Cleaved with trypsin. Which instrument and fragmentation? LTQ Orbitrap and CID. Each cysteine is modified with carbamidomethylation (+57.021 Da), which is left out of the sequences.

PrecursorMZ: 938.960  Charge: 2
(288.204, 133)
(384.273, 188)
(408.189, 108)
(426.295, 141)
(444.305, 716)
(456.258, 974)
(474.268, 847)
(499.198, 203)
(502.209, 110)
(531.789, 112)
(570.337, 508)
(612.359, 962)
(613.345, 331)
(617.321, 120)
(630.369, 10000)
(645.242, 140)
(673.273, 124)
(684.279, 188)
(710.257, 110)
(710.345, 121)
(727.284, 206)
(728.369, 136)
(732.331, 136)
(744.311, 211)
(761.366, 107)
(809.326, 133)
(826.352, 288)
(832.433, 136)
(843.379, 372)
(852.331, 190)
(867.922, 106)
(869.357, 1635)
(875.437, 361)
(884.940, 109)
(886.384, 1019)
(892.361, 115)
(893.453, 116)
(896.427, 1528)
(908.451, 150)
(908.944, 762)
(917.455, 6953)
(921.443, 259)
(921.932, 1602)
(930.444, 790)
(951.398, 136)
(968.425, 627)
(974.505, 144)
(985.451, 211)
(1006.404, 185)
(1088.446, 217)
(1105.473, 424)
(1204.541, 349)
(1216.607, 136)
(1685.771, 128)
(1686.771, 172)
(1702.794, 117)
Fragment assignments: 630.369 (y5), 869.357 (b8-NH3), 886.384 (b8), 456.258 (int. GELR), 612.359 (y5-H2O), 930.444 (p-NH3++), 444.305 (y3), 968.425 (b9-NH3), 875.437 (y7-NH3), 613.345 (y5-NH3), 985.451 (b9), 499.198 (b4-NH3), 684.279 (b6-NH3), 1686.771 (b15-NH3 iso1), 974.505 (y8-NH3), 426.295 (y3-H2O), 1216.607 (y11-NH3), 728.369 (y6-NH3), 1685.771 (b15-NH3), 617.321 (y11++), 1702.794 (b15), 531.789 (y9++), 502.209 (int. VNCQ), 761.366 (y13++), 867.922 (y15++)
Sequence: [+43.0058]-VVNCQGNAVFDGELRR (0.50)